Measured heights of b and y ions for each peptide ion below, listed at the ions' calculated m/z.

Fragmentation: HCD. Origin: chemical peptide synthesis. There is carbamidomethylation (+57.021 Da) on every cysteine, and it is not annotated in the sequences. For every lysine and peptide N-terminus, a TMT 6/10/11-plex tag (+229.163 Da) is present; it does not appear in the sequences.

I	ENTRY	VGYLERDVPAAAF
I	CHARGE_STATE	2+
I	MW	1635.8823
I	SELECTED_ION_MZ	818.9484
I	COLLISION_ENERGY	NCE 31
736.409 : 1000 <b12 2+>
700.890 : 820 <b11 2+>
531.793 : 720 <b7 2+>
665.372 : 350 <b10 2+>
329.239 : 310 <b1>
476.250 : 280 <y5>
581.327 : 270 <b8 2+>
1308.658 : 190 <y12>
791.450 : 150 <b5>
1062.578 : 130 <b7>
166.086 : 110 <y1>
575.319 : 110 <y6>
1161.646 : 110 <b8>
237.123 : 100 <y2>
629.853 : 100 <b9 2+>
846.447 : 100 <y8>
549.323 : 90 <b3>
386.260 : 70 <b2>
662.407 : 70 <b4>
474.279 : 50 <b6 2+>
1088.573 : 50 <y10>
308.160 : 30 <y3>
1251.637 : 30 <y11>
975.489 : 20 <y9>
1329.736 : 20 <b10>

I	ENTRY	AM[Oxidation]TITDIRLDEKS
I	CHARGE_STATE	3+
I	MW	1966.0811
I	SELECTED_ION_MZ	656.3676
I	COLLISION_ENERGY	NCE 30
545.327 : 1000 <y7 2+>
878.449 : 163 <b6>
592.350 : 47 <y3>
688.376 : 23 <b10 2+>
709.906 : 23 <y10 2+>
463.308 : 12 <y2>
707.377 : 12 <y4>
820.461 : 12 <y5>

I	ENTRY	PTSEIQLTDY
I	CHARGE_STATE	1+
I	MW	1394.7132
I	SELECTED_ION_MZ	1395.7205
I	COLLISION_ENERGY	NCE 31
885.488 : 1000 <b6>
644.345 : 820 <b4>
757.429 : 570 <b5>
998.572 : 470 <b7>
1214.647 : 460 <b9>
1099.620 : 200 <b8>
428.271 : 150 <b2>
515.303 : 130 <b3>

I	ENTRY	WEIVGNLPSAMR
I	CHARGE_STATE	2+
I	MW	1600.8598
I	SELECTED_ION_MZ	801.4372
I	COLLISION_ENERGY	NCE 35
545.292 : 1000 <b2>
658.376 : 850 <b3>
416.250 : 730 <b1>
944.498 : 690 <y9>
845.430 : 650 <y8>
928.509 : 640 <b6>
175.119 : 610 <y1>
1041.593 : 590 <b7>
1186.625 : 510 <y11>
1057.582 : 440 <y10>
757.445 : 410 <b4>
561.281 : 400 <y5>
814.466 : 200 <b5>
674.365 : 120 <y6>

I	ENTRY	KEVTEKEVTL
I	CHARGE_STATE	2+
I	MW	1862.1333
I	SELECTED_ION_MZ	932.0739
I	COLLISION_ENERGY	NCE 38
766.469 : 1000 <b7 2+>
816.003 : 500 <b8 2+>
701.947 : 260 <b6 2+>
716.471 : 250 <b2>
866.527 : 250 <b9 2+>
587.428 : 240 <b1>
815.539 : 160 <b3>
1045.629 : 160 <b5>
818.518 : 150 <y5>
1048.609 : 100 <y7>
1276.720 : 90 <y9>
916.587 : 80 <b4>
1147.677 : 70 <y8>
947.561 : 60 <y6>
523.318 : 20 <b5 2+>

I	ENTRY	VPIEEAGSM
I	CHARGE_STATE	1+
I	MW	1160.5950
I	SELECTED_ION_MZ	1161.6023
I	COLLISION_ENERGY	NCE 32
329.239 : 1000 <b1>
797.461 : 400 <b5>
833.371 : 290 <y8>
668.418 : 250 <b4>
868.498 : 210 <b6>
539.375 : 170 <b3>
925.519 : 140 <b7>
1012.551 : 100 <b8>
426.291 : 60 <b2>
237.090 : 30 <y2>
623.234 : 30 <y6>
294.112 : 20 <y3>
365.149 : 20 <y4>
494.192 : 20 <y5>
150.058 : 10 <y1>

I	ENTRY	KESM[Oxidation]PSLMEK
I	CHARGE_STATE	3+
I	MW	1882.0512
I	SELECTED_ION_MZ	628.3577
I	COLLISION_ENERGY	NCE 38
402.255 : 1000 <b3 2+>
636.359 : 940 <y3>
376.276 : 870 <y1>
505.318 : 780 <y2>
933.528 : 570 <y6>
358.739 : 520 <b2 2+>
475.773 : 400 <b4 2+>
749.443 : 370 <y4>
567.815 : 320 <b6 2+>
836.475 : 280 <y5>
467.267 : 200 <y6 2+>
624.357 : 160 <b7 2+>
803.503 : 150 <b3>
294.218 : 130 <b1 2+>
587.428 : 100 <b1>
716.471 : 100 <b2>
524.299 : 40 <b5 2+>
754.399 : 40 <b9 2+>
950.538 : 40 <b4>
689.877 : 30 <b8 2+>
1507.790 : 30 <b9>

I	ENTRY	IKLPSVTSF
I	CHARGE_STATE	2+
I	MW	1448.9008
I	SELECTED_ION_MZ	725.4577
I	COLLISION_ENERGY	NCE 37
499.344 : 1000 <b5 2+>
548.878 : 590 <b6 2+>
599.402 : 530 <b7 2+>
700.512 : 300 <b2>
813.596 : 250 <b3>
642.918 : 210 <b8 2+>
997.681 : 160 <b5>
253.118 : 140 <y2>
166.086 : 110 <y1>
343.254 : 110 <b1>
1096.749 : 100 <b6>
1107.661 : 90 <y8>
637.319 : 70 <y6>
455.828 : 50 <b4 2+>
910.649 : 30 <b4>
1197.797 : 30 <b7>
354.166 : 20 <y3>
750.403 : 20 <y7>

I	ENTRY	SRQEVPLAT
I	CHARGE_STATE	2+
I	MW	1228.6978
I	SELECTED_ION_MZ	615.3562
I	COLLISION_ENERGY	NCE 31
520.309 : 1000 <b7 2+>
555.827 : 800 <b8 2+>
463.766 : 740 <b6 2+>
365.706 : 430 <b4 2+>
415.240 : 380 <b5 2+>
401.239 : 360 <y4>
829.473 : 200 <b5>
730.405 : 160 <b4>
191.103 : 100 <y2>
120.066 : 80 <y1>
1039.610 : 80 <b7>
473.303 : 30 <b2>
500.308 : 20 <y5>
1110.647 : 20 <b8>
304.187 : 10 <y3>

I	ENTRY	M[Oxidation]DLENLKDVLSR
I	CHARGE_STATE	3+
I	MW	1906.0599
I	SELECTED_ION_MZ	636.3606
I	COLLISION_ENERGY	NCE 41
474.303 : 1000 <y4>
175.119 : 650 <y1>
708.425 : 350 <y10 2+>
375.235 : 175 <y3>
587.361 : 175 <y8 2+>
765.938 : 175 <y11 2+>
262.151 : 125 <y2>
589.330 : 125 <y5>
717.389 : 100 <b8 2+>
766.923 : 100 <b9 2+>
1532.839 : 100 <b9>
492.233 : 75 <b2>
530.340 : 50 <y7 2+>
651.883 : 50 <y9 2+>
946.588 : 50 <y6>
473.798 : 25 <y6 2+>